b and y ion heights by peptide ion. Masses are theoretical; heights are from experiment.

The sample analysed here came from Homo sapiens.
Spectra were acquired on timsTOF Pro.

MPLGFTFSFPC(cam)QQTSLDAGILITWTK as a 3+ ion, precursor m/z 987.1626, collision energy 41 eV
434.24; 687 y3
535.29; 416 y4
546.27; 624 b5
794.39; 541 b7
881.42; 760 b8
931.56; 999 y8
1002.60; 551 y9
1028.49; 416 b9
1117.63; 302 y10
1317.74; 947 y12

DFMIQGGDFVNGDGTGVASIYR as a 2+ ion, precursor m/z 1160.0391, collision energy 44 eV
263.10; 201 b2
338.18; 878 y2
394.14; 660 b3
451.27; 959 y3
507.23; 999 b4
538.30; 991 y4
609.34; 72 y5
635.29; 806 b5
692.31; 459 b6
749.33; 370 b7
765.43; 572 y7
864.36; 798 b8
866.47; 725 y8
1011.42; 741 b9
1038.52; 387 y10
1095.54; 290 y11
1110.49; 556 b10
1209.59; 467 y12

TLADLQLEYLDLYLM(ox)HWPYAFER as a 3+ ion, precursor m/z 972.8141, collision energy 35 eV
286.18; 698 b3
401.20; 602 b4
514.29; 512 b5
642.35; 885 b6
755.43; 885 b7
764.86; 638 y11^2
782.38; 373 y6
821.40; 999 y12^2
935.45; 367 y14^2
968.46; 554 y7
1016.98; 319 y15^2
1047.54; 614 b9
1081.51; 632 y16^2
1105.52; 138 y8
1138.05; 391 y17^2
1202.08; 596 y18^2
1258.62; 463 y19^2
1351.65; 259 y21^2

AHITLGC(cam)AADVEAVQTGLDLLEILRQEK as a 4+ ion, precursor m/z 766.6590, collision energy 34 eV
297.17; 599 b6^2
322.19; 551 b3
377.19; 999 b7^2
412.71; 816 b8^2
423.24; 119 b4
448.23; 761 b9^2
505.74; 589 b10^2
536.32; 221 b5
555.27; 270 b11^2
560.32; 459 y4
593.34; 454 b6
619.80; 616 b12^2
655.31; 330 b13^2
673.40; 578 y5
713.92; 567 y12^2
753.37; 173 b7
764.44; 637 y13^2
786.48; 302 y6
824.41; 108 b8
828.47; 567 y14^2
878.00; 616 y15^2
895.45; 297 b9
913.52; 556 y16^2
915.53; 454 y7
978.04; 642 y17^2
1010.47; 211 b10
1027.58; 259 y18^2
1028.61; 410 y8
1085.09; 330 y19^2
1109.54; 491 b11
1139.57; 216 b22^2
1141.69; 248 y9
1156.13; 216 y21^2
1238.58; 178 b12

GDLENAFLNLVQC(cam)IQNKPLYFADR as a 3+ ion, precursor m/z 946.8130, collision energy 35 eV
286.14; 980 b3
361.18; 726 y3
415.18; 848 b4
529.23; 763 b5
600.26; 773 b6
626.33; 999 y10^2
671.31; 688 y5
747.33; 302 b7
860.41; 500 b8
881.45; 613 y7
974.46; 801 b9
1120.09; 773 y18^2
1123.59; 754 y9
1251.65; 961 y10

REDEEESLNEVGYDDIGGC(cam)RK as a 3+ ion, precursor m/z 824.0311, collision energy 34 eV
345.69; 389 y6^2
401.18; 300 b3
403.20; 392 y7^2
438.17; 204 b7^2
460.72; 313 y8^2
520.27; 162 y4
530.22; 415 b4
542.25; 264 y9^2
551.74; 382 b9^2
570.76; 287 y10^2
577.29; 297 y5
616.26; 999 b10^2
620.29; 468 y11^2
659.26; 105 b5
665.79; 290 b11^2
684.81; 30 y12^2
690.37; 204 y6
694.30; 386 b12^2
741.84; 392 y13^2
788.31; 270 b6
798.38; 392 y14^2
805.40; 181 y7
833.35; 323 b14^2
875.34; 521 b7
920.43; 290 y8
988.42; 290 b8
1083.49; 155 y9
1102.46; 228 b9
1140.51; 244 y10
1231.51; 218 b10
1239.58; 158 y11
1330.58; 66 b11
1368.62; 148 y12
1387.60; 132 b12
1482.66; 155 y13

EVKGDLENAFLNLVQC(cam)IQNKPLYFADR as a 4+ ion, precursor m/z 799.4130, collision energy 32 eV
357.21; 301 b3
386.20; 306 b7^2
414.23; 427 b4
443.22; 743 b8^2
478.74; 793 b9^2
508.25; 502 y4
552.27; 642 b10^2
608.81; 462 b11^2
626.33; 381 y10^2
642.35; 296 b6
665.84; 678 b12^2
671.31; 306 y5
682.87; 618 y11^2
722.38; 377 b13^2
762.89; 642 y12^2
771.39; 45 b7
771.91; 457 b14^2
784.40; 703 y6
826.91; 678 y13^2
876.45; 999 y14^2
881.45; 502 y7
885.43; 45 b8
932.99; 607 y15^2
956.47; 45 b9
990.01; 497 y16^2
1046.55; 567 y17^2
1103.54; 482 b10
1120.09; 281 y18^2
1216.62; 246 b11

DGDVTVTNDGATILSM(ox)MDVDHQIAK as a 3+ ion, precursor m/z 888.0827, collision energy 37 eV
288.08; 999 b3
331.23; 380 y3
387.15; 500 b4
459.29; 452 y4
488.20; 580 b5
587.27; 604 b6
596.35; 438 y5
645.79; 247 y11^2
688.31; 404 b7
711.38; 342 y6
802.36; 219 b8
809.40; 342 y14^2
873.43; 428 y16^2
917.38; 347 b9
925.47; 157 y8
930.95; 347 y17^2
987.97; 471 y18^2
1038.49; 828 y19^2
1045.44; 252 b11
1056.51; 271 y9
1088.02; 442 y20^2
1102.48; 276 b21^2
1138.55; 224 y21^2
1188.08; 704 y22^2
1203.55; 423 y10
1290.58; 219 y11
1403.67; 176 y12

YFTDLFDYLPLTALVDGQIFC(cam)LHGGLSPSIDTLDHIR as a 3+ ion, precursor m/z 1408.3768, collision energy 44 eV
425.26; 354 y3
527.21; 677 b4
540.29; 692 y4
640.30; 959 b5
754.42; 354 y6
787.37; 606 b6
809.42; 519 y15^2
1019.51; 724 y18^2
1065.46; 157 b8
1166.62; 999 y10
1178.54; 315 b9

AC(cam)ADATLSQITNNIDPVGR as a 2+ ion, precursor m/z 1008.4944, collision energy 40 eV
232.08; 375 b2
232.14; 224 y2
303.11; 405 b3
418.14; 315 b4
428.26; 999 y4
489.18; 170 b5
543.29; 635 y5
590.22; 175 b6
656.37; 158 y6
703.31; 396 b7
770.42; 381 y7
790.34; 337 b8
884.46; 443 y8
918.40; 281 b9
985.51; 450 y9
1031.48; 326 b10
1098.59; 290 y10
1132.53; 115 b11
1226.65; 200 y11
1313.68; 136 y12
1360.62; 111 b13
1426.76; 200 y13
1473.70; 100 b14
1527.81; 158 y14
1588.73; 130 b15

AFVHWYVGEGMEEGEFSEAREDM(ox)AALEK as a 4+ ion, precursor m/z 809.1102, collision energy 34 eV
219.11; 58 b2
276.16; 250 y2
318.18; 187 b3
389.24; 233 y3
402.70; 725 b6^2
455.24; 135 b4
460.28; 239 y4
480.74; 314 b8^2
531.31; 115 y5
539.76; 109 y9^2
545.26; 449 b9^2
573.77; 547 b10^2
575.28; 642 y10^2
639.29; 276 b11^2
639.80; 351 y11^2
641.32; 513 b5
678.35; 317 y6
683.32; 691 y12^2
703.81; 455 b12^2
756.85; 622 y13^2
768.33; 412 b13^2
793.38; 121 y7
796.85; 219 b14^2
804.38; 386 b6
821.37; 507 y14^2
849.89; 795 y15^2
861.37; 199 b15^2
903.45; 386 b7
914.41; 864 y16^2
922.42; 144 y8
934.90; 58 b16^2
960.47; 363 b8
978.93; 999 y17^2
1044.45; 216 y18^2
1072.96; 345 y19^2
1089.52; 227 b9
1137.48; 256 y20^2
1146.54; 239 b10
1149.56; 187 y10
1165.99; 141 y21^2
1277.58; 167 b11
1278.54; 248 b22^2
1278.60; 58 y11
1390.10; 498 y24^2
1406.62; 213 b12

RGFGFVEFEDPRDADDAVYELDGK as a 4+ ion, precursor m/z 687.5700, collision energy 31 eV
319.16; 729 y3
361.20; 884 b3
362.68; 661 y6^2
418.22; 493 b4
432.25; 587 y4
535.26; 587 b9^2
561.29; 405 y5
565.29; 290 b5
664.36; 668 b6
724.35; 999 y6
782.37; 594 y14^2
793.40; 520 b7
812.38; 351 b14^2
823.42; 344 y7
839.88; 587 y15^2
904.40; 601 y16^2
927.41; 729 b16^2
940.47; 61 b8
962.93; 554 b17^2
977.94; 601 y17^2
1012.46; 371 b18^2
1042.46; 466 y18^2
1069.51; 500 b9
1093.99; 716 b19^2
1124.51; 331 y10
1184.54; 182 b10

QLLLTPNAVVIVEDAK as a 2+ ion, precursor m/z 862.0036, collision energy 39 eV
242.15; 647 b2
333.18; 584 y3
355.23; 929 b3
462.22; 457 y4
468.32; 549 b4
561.29; 999 y5
569.37; 894 b5
674.37; 584 y6
773.44; 324 y7
851.50; 429 b8
872.51; 63 y8
943.55; 373 y9
1049.64; 63 b10
1154.64; 535 y11
1255.69; 260 y12
1368.77; 366 y13
1481.86; 626 y14